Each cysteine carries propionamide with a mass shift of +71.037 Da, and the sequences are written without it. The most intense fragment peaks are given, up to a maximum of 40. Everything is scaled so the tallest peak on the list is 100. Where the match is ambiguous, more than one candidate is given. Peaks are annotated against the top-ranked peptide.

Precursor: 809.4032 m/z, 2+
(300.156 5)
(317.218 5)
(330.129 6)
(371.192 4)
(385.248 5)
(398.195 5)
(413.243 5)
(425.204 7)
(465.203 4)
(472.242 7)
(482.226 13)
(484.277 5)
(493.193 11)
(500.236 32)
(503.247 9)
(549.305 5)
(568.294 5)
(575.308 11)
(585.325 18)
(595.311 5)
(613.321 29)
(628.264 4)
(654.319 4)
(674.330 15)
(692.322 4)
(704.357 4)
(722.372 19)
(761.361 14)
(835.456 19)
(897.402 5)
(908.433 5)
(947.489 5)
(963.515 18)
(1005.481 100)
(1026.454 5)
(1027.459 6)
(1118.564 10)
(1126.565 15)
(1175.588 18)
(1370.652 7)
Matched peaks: internal ELG = 300.156; b3 = 330.129; internal AELG = 371.192; b4-H2O = 425.204; a5 = 472.242; b5-H2O = 482.226; b5 = 500.236; y8²⁺ = 503.247; a6 = 585.325; b6-H2O = 595.311; b6 = 613.321; y5 = 674.330; y6 = 761.361; y7 = 908.433; y8 = 1005.481; y9 = 1118.564; y10 = 1175.588
Call: EAELGLPFSPLCDR
Conf.: very strong
Modified residues: only the fixed ones; Molecular formula: C71H112N18O23S; Monoisotopic mass: 1616.7868 Da; Bond coverage: 7 of 13; Residues the ladder does not order: E1-E3, P10-R14
Another precursor seems to contribute: FTDEYQLFEELGK (2+), giving y3 = 317.218; b4 = 493.193; y6 = 722.372; y7 = 835.456; b7 = 897.402; y8 = 963.515; y11 = 1370.652

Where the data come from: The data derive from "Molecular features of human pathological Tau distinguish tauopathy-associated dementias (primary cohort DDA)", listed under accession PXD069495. Origin (species): Homo sapiens. Experimental condition: material: cerebral cortex; clinical group: chronic traumatic encephalopathy; extract: sarkosyl-insoluble fraction. Proteolysis was carried out with trypsin. Recorded on timsTOF Pro.